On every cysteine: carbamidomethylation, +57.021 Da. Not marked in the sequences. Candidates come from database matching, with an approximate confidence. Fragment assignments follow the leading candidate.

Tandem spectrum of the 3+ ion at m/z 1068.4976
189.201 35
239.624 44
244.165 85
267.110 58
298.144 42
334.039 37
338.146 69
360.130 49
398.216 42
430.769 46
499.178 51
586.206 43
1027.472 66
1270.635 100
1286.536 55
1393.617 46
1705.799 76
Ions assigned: y2+ +PK (244.165) | y12+ (1270.635) | y17+ (1705.799) | b4+ (360.130) | b13+ (1286.536) | int(LHF) (398.216) | int(PDGND) (499.178)
Peptide matches:
* NMGGLLDSPDGNDVLSSSSSPTSSAGELHFPK - 0.60
Observed mass: 3202.471 Da

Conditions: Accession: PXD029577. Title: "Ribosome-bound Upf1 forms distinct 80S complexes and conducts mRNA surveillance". This sample is of Saccharomyces cerevisiae origin. Conditions of this sample: method: Orbitrap Fusion Lumos, C-terminal FLAG tag dataset. Enzyme used for proteolysis: trypsin.